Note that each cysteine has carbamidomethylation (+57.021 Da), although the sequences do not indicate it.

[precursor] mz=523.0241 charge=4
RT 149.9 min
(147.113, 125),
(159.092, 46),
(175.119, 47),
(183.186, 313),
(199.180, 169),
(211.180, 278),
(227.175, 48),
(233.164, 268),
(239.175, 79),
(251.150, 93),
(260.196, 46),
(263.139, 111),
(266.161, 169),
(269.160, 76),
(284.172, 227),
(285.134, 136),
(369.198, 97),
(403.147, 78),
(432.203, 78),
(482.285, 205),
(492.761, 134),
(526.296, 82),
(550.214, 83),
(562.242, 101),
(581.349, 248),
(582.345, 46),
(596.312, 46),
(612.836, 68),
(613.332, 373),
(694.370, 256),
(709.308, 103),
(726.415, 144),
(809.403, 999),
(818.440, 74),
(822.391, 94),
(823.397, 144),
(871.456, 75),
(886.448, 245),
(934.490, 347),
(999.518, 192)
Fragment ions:
147.113 → y1
266.161 → y2-H2O
284.172 → y2
432.203 → internal FFH
526.296 → y4
562.242 → internal FHYN
596.312 → y5-NH3
612.836 → y10²⁺
613.332 → y5
726.415 → y6
886.448 → y7
999.518 → y8
Putative peptide: (+43.01)-LFFHYNPKLCLSEIHK
Est. probability: 99%
Bonds covered: 8 of 15
Organism: Homo sapiens
Observed mass: 2088.067 Da
Residues the ladder does not order: L1-N6, P7-K8, E13-I14

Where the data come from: The sample was obtained from Homo sapiens. Recorded for this sample: strain: LoVo. enzyme=trypsin. Fragmentation technique: HCD.